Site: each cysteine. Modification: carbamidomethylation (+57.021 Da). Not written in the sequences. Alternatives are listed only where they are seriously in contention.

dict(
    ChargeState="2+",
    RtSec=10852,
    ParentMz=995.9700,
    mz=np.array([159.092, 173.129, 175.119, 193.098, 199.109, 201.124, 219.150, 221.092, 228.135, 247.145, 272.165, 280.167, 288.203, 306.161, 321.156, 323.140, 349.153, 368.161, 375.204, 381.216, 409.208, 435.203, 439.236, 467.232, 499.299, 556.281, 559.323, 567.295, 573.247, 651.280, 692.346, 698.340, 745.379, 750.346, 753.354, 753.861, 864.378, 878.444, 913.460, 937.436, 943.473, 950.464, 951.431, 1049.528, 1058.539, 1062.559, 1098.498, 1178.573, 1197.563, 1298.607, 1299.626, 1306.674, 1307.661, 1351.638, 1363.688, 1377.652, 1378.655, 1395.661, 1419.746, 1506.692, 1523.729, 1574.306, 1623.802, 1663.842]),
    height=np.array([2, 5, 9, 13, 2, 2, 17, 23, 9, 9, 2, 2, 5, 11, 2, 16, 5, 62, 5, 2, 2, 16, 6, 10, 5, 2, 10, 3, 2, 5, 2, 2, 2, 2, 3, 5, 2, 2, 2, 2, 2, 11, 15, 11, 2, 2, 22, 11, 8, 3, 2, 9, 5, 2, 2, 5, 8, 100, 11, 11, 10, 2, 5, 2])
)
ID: GYFVQPTVFSNVTDEMR with an M+1 precursor
ID confidence: highly likely, 90%
Intensity explained: 74%
Bond coverage: 14 of 16
Protein match: Aldehyde dehydrogenase 1A1 (ALDH1A1, P00352)
Precursor neutral mass: 1989.925 Da (M+1 peak)
Order not shown by the fragments: G1-Y2, T13-D14
Ion assignments:
173.129	int(TV-CO)
175.119	y1
193.098	a2
199.109	int(PT)
201.124	int(TV)
219.150	int(FV-CO)
221.092	b2
228.135	int(VQ)
247.145	int(FV)
306.161	y2
349.153	int(FSN)
368.161	b3
375.204	int(FVQ)
435.203	y3
439.236	a4
467.232	b4
651.280	y5
692.346	b6
698.340	y12(2+)
750.346	y6
753.354	y13-H2O(2+)
753.861	y13-NH3(2+)
864.378	y7
951.431	y8
1098.498	y9
1197.563	y10
1298.607	y11
1377.652	y12-H2O
1378.655	y12-NH3
1395.661	y12
1506.692	y13-NH3
1523.729	y13

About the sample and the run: This sample is of Homo sapiens origin. Digested with trypsin. Frag. method: HCD.